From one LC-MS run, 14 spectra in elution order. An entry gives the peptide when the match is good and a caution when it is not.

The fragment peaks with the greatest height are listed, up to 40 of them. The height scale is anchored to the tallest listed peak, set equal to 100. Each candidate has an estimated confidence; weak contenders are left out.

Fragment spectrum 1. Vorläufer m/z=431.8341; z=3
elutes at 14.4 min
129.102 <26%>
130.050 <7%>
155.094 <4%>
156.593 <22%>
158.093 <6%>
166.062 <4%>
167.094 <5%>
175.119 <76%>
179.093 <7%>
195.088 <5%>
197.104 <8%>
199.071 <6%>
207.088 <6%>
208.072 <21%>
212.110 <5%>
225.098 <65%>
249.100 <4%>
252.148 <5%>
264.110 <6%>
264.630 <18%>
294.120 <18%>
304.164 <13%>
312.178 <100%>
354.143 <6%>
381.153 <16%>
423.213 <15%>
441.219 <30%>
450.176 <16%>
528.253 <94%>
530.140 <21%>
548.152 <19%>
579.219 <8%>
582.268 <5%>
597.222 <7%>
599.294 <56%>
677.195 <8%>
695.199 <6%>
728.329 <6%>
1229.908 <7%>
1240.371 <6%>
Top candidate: SHS[Phospho]SSEASEHR
Confidence: fair
Lower-ranked matches: SHSS[Phospho]SEASEHR, speculative; SHSSS[Phospho]EASEHR, speculative
Explained peaks (first sequence): [(312.178, "y2+"), (528.253, "y4+"), (175.119, "y1+"), (225.098, "b2+"), (599.294, "y5+"), (441.219, "y3+"), (156.593, "y2++"), (548.152, "b5-H2O+"), (264.630, "y4++"), (294.120, "b3-H3PO4+"), (381.153, "b4-H3PO4+"), (423.213, "y3-H2O+"), (197.104, "a2+"), (677.195, "b6-H2O+"), (597.222, "b6-H3PO4+"), (207.088, "b2-H2O+"), (728.329, "y6+"), (158.093, "y1-NH3+"), (354.143, "int. SEH"), (695.199, "b6+"), (212.110, "y3-H2O++"), (582.268, "y5-NH3+")]

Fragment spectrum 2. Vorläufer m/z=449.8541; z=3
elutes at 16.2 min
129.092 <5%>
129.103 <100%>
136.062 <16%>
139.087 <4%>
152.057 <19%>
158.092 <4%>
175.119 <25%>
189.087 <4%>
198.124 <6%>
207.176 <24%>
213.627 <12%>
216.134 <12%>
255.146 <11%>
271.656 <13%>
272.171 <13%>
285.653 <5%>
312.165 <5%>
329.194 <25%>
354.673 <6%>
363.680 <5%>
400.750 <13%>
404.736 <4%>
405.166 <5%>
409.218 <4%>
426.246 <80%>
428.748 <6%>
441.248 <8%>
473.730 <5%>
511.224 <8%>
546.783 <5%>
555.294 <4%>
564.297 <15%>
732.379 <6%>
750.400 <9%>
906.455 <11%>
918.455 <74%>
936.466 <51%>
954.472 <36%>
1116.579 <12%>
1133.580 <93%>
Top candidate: S[Phospho]KSRESS[Phospho]PGPR
Confidence: speculative
Lower-ranked matches: SKS[Phospho]RESS[Phospho]PGPR, speculative; S[Phospho]KSRES[Phospho]SPGPR, speculative; SKS[Phospho]RES[Phospho]SPGPR, speculative
Explained peaks (first sequence): [(426.246, "y4+"), (954.472, "y9-H3PO4+"), (175.119, "y1+"), (329.194, "y3+"), (272.171, "y2+"), (213.627, "y4++"), (255.146, "y2-NH3+"), (198.124, "b2-H3PO4+"), (405.166, "y7++"), (285.653, "b5-H3PO4++"), (312.165, "y3-NH3+"), (409.218, "y4-NH3+"), (158.092, "y1-NH3+")]

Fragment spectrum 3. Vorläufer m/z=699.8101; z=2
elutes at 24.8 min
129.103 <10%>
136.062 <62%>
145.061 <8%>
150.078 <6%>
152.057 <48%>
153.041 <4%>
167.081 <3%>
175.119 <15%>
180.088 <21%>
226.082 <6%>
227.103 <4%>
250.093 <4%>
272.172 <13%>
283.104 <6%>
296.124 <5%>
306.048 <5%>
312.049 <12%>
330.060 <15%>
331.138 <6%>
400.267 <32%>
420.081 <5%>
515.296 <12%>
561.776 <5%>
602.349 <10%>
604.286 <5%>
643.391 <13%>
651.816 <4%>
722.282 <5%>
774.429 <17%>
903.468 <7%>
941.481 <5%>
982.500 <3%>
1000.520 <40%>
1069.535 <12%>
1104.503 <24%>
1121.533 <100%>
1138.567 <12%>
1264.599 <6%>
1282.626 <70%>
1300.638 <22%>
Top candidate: SGSS[Phospho]PEMKDKPR
Confidence: good
Lower-ranked matches: SGS[Phospho]SPEMKDKPR, speculative
Mass error: +3.3 ppm
Order taken from the database: S1-G2, S3-S4
Explained peaks (first sequence): [(1000.520, "y8+"), (400.267, "y3+"), (774.429, "y6+"), (175.119, "y1+"), (272.172, "y2+"), (643.391, "y5+"), (515.296, "y4+"), (145.061, "b2+"), (903.468, "y7+")]

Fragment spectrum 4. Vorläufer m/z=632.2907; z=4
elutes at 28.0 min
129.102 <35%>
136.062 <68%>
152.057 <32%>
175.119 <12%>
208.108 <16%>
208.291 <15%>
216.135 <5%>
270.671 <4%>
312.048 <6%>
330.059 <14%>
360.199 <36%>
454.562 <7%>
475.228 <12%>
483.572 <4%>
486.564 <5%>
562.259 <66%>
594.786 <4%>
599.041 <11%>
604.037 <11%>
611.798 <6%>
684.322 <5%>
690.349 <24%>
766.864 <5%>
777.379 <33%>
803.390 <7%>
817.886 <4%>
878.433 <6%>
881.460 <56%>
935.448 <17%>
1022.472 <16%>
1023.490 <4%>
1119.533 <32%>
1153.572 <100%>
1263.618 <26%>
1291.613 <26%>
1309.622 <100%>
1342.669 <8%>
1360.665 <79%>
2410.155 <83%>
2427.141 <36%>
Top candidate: RVQRPEDASGGSS[Phospho]PSGTSKSDANR
Confidence: tentative
Lower-ranked matches: RVQRPEDAS[Phospho]GGSSPSGTSKSDANR, speculative; RVQRPEDASGGS[Phospho]SPSGTSKSDANR, speculative
Explained peaks (first sequence): [(1309.622, "b13-H3PO4+"), (1153.572, "b11+"), (562.259, "y5+"), (881.460, "b7+"), (360.199, "y3+"), (777.379, "y7+"), (1119.533, "y11+"), (690.349, "y6+"), (935.448, "y9+"), (1022.472, "y10+"), (475.228, "y4+"), (175.119, "y1+"), (878.433, "y8+"), (611.798, "b12-H2O++"), (216.135, "int. SK"), (594.786, "y12-H3PO4++"), (270.671, "b4++")]

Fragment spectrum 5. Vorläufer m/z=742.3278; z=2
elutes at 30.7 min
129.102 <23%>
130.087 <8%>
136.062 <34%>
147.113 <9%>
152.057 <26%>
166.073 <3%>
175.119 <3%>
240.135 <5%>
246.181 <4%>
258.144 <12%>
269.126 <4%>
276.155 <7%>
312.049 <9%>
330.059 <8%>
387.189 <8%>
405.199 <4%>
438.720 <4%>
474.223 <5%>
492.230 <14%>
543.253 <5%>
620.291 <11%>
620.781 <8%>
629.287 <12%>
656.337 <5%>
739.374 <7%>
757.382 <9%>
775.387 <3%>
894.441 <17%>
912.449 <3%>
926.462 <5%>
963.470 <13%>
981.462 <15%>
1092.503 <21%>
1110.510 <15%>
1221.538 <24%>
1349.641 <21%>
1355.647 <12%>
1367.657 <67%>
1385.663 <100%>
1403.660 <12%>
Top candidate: ERTSS[Phospho]LTHSEEK
Confidence: fair
Lower-ranked matches: ERTS[Phospho]SLTHSEEK, speculative; ERTSSLT[Phospho]HSEEK, speculative
Explained peaks (first sequence): [(129.102, "y1-H2O+"), (894.441, "b8-H3PO4+"), (981.462, "b9-H3PO4+"), (1110.510, "b10-H3PO4+"), (492.230, "y4+"), (629.287, "y5+"), (258.144, "y2-H2O+"), (620.291, "b11-H3PO4++"), (757.382, "b7-H3PO4+"), (147.113, "y1+"), (387.189, "y3-H2O+"), (130.087, "y1-NH3+"), (276.155, "y2+"), (656.337, "b6-H3PO4+"), (474.223, "b4+"), (543.253, "b5-H3PO4+"), (269.126, "b2-NH3+"), (405.199, "y3+"), (912.449, "y8-H3PO4+")]

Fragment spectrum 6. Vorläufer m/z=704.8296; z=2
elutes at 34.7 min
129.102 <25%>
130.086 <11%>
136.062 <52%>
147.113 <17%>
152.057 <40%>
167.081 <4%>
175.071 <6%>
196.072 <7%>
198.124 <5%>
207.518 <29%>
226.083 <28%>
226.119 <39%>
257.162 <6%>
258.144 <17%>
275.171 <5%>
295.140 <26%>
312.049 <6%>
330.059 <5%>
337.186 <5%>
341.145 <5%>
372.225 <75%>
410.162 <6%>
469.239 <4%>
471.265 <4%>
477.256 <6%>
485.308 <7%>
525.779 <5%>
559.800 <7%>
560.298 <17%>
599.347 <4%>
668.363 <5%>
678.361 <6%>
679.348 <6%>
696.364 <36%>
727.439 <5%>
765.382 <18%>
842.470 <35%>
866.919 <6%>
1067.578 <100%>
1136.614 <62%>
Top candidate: SSS[Phospho]PQDKNLPQK
Confidence: good
Lower-ranked matches: S[Phospho]SSPQDKNLPQK, speculative
Mass error: +3.6 ppm
Order taken from the database: P4-Q5
Explained peaks (first sequence): [(1067.578, "y9+"), (372.225, "y3+"), (1136.614, "y10-H3PO4+"), (226.119, "int. PQ"), (696.364, "int. PQDKNL"), (842.470, "y7+"), (129.102, "y1-H2O+"), (258.144, "y2-NH3+"), (147.113, "y1+"), (130.086, "y1-NH3+"), (485.308, "y4+"), (477.256, "y8-NH3++"), (257.162, "y2-H2O+"), (175.071, "b2+"), (727.439, "y6+"), (525.779, "y9-NH3++"), (198.124, "int. PQ-CO"), (275.171, "y2+"), (341.145, "b4-H3PO4+"), (599.347, "y5+"), (469.239, "int. PQDK")]

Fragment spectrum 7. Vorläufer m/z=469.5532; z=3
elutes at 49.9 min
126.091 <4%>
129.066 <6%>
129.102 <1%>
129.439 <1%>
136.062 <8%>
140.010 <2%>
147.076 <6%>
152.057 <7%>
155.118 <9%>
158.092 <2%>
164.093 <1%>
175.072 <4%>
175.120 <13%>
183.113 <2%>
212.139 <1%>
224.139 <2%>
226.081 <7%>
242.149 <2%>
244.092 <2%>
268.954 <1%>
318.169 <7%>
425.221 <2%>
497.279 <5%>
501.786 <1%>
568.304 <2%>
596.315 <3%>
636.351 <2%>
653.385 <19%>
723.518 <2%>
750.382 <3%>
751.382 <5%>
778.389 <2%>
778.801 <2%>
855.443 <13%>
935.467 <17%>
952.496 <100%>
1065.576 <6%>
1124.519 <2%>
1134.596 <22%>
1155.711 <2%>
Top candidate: SSS[Phospho]LPSDRGPPAR
Confidence: good
Lower-ranked matches: S[Phospho]SSLPSDRGPPAR, speculative
Mass error: +1.9 ppm
Order taken from the database: S6-D7, G9-A12
Explained peaks (first sequence): [(952.496, "y9+"), (1134.596, "y11-H3PO4+"), (653.385, "y6+"), (935.467, "y9-NH3+"), (855.443, "y8+"), (175.120, "y1+"), (147.076, "a2+"), (1065.576, "y10+"), (751.382, "y7-NH3+"), (497.279, "y5+"), (175.072, "b2+"), (244.092, "b3-H3PO4+"), (636.351, "y6-NH3+"), (158.092, "y1-NH3+")]

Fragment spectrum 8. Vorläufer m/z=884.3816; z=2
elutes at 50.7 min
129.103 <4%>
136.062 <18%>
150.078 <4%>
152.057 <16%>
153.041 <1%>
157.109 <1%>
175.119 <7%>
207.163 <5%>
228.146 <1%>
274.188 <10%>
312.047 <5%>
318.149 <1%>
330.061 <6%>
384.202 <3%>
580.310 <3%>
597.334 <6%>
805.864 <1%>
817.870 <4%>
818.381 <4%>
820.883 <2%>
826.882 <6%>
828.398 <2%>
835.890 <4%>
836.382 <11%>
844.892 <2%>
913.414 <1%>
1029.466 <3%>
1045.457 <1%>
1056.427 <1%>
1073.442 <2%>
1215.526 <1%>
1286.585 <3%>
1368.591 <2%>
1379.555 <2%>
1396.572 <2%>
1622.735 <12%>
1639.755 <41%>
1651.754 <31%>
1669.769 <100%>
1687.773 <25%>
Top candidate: RASS[Phospho]AGESNAC[Carbamidomethyl]PPEVR
Confidence: tentative
Lower-ranked matches: RAS[Phospho]SAGESNAC[Carbamidomethyl]PPEVR, speculative
Explained peaks (first sequence): [(274.188, "y2+"), (175.119, "y1+"), (597.334, "y5+"), (580.310, "y5-NH3+"), (1029.466, "y9+"), (1286.585, "y12+"), (384.202, "b4-H3PO4+"), (1073.442, "b11-H3PO4+"), (1396.572, "b14-H3PO4+"), (828.398, "y7+"), (1215.526, "y11+"), (228.146, "b2+"), (157.109, "y1-H2O+"), (913.414, "b10-H3PO4+")]

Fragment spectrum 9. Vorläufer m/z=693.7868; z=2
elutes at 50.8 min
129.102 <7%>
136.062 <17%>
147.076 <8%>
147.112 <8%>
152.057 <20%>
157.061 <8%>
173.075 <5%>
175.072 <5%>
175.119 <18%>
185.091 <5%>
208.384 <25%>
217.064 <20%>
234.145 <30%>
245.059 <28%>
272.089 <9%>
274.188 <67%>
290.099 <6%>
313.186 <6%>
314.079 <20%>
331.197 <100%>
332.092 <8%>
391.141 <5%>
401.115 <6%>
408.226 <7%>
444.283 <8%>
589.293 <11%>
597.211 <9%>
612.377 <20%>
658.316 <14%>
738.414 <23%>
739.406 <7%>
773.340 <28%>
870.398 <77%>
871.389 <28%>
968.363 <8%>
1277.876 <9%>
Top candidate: SSDTC[Carbamidomethyl]GS[Phospho]PALPSK
Confidence: firm
Mass error: +4.1 ppm
Order taken from the database: C5-S7, P8-A9
Explained peaks: [(331.197, "y3+"), (234.145, "y2+"), (738.414, "y8-H3PO4+"), (612.377, "y6+"), (272.089, "b3-H2O+"), (157.061, "b2-H2O+"), (444.283, "y4+"), (147.112, "y1+"), (147.076, "a2+"), (129.102, "y1-H2O+"), (313.186, "y3-H2O+"), (290.099, "b3+"), (391.141, "b4+"), (175.072, "b2+")]

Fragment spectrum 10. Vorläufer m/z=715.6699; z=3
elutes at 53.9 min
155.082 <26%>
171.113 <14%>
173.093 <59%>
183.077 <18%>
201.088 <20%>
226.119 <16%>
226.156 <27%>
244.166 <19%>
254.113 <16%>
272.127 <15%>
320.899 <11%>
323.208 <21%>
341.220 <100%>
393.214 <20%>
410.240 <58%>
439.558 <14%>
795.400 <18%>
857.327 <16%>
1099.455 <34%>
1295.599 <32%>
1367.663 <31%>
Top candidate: EAAADTSGREEPPTPKS[Phospho]PPK
Confidence: fair
Lower-ranked matches: EAAADTSGREEPPT[Phospho]PKSPPK, speculative
Explained peaks (first sequence): [(341.220, "y3+"), (173.093, "a2+"), (410.240, "y4-H3PO4+"), (226.156, "y2-H2O+"), (323.208, "y3-H2O+"), (393.214, "int. PPTP"), (201.088, "b2+"), (244.166, "y2+"), (183.077, "b2-H2O+"), (254.113, "b3-H2O+"), (272.127, "b3+"), (171.113, "y3++")]

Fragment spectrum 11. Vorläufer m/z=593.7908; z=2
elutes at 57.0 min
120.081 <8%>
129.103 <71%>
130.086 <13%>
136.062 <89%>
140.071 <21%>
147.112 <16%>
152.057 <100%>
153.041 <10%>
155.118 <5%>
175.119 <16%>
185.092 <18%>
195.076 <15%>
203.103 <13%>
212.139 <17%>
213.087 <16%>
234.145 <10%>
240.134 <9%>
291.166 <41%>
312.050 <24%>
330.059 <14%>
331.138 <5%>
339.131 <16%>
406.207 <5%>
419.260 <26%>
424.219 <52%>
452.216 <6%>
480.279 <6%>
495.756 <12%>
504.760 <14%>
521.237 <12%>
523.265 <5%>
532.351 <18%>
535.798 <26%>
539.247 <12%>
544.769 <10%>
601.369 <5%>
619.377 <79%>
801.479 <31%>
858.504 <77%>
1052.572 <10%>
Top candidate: ETGS[Phospho]LSLKGSK
Confidence: good
Lower-ranked matches: ET[Phospho]GSLSLKGSK, speculative
Mass error: +2.4 ppm
Order taken from the database: E1-L5, S6-L7
Explained peaks (first sequence): [(619.377, "y6+"), (858.504, "y9-H3PO4+"), (129.103, "y1-H2O+"), (291.166, "y3+"), (801.479, "y8-H3PO4+"), (419.260, "y4+"), (147.112, "y1+"), (213.087, "b2-H2O+"), (203.103, "a2+"), (130.086, "y1-NH3+"), (234.145, "y2+"), (480.279, "y10-H3PO4++"), (601.369, "y6-H2O+")]

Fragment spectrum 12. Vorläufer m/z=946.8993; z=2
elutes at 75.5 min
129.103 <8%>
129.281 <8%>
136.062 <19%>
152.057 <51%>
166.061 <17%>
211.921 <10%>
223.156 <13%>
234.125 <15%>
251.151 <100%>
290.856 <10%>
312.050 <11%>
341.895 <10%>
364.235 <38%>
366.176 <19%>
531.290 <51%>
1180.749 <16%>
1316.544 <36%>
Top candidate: IHIDPESQDC[Carbamidomethyl]S[Phospho]PATSR
Confidence: fair
Lower-ranked matches: IHIDPES[Phospho]QDC[Carbamidomethyl]SPATSR, speculative
Explained peaks (first sequence): [(251.151, "b2+"), (531.290, "y5+"), (364.235, "b3+"), (1316.544, "y12-H3PO4+"), (366.176, "int. HID"), (223.156, "a2+")]

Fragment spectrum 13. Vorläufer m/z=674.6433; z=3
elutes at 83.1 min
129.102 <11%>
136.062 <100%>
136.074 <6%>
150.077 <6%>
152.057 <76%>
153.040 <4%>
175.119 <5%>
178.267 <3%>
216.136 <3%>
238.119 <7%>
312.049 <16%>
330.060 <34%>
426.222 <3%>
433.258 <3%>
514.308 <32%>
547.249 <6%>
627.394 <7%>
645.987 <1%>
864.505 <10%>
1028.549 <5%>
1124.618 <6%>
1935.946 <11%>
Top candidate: KSS[Phospho]SSSGVPYS[Phospho]PAIPNKR
Confidence: speculative
Lower-ranked matches: KSSS[Phospho]SSGVPYS[Phospho]PAIPNKR, speculative; KSSSS[Phospho]SGVPYS[Phospho]PAIPNKR, speculative; KSSSSS[Phospho]GVPYS[Phospho]PAIPNKR, speculative
Explained peaks (first sequence): [(514.308, "y4+"), (864.505, "y8-H3PO4+"), (627.394, "y5+"), (136.074, "Imm-Y"), (1124.618, "y10-H3PO4+"), (175.119, "y1+"), (216.136, "b2+")]

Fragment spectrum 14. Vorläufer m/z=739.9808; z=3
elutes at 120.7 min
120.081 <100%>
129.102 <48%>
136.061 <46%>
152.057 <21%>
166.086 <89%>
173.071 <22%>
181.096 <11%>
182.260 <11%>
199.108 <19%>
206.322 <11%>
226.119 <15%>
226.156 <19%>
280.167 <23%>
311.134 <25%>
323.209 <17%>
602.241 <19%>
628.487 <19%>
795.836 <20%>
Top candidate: KDSGYYSLTAENSS[Phospho]GSDTQK
Confidence: speculative
Lower-ranked matches: KDSGYYSLTAENSSGS[Phospho]DTQK, speculative; KDSGYYSLTAENS[Phospho]SGSDTQK, speculative; KDSGYYS[Phospho]LTAENSSGSDTQK, speculative
Explained peaks (first sequence): [(166.086, "b3++"), (129.102, "y1-H2O+"), (602.241, "y11++"), (226.119, "b2-H2O+")]

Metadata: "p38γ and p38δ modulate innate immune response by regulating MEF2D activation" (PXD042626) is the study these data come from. The sample was taken from Mus musculus. The study asks which substrates the alternative p38 kinases p38γ and p38δ phosphorylate in LPS-stimulated macrophages, using mice expressing kinase-inactive p38γ and lacking p38δ (KIKO), double knockout mice and wild type. Peritoneal macrophages, unstimulated or LPS-stimulated, were compared by phosphoproteomics in triplicate. The peptides result from digestion with trypsin. The mass spectrometer was Q Exactive HF.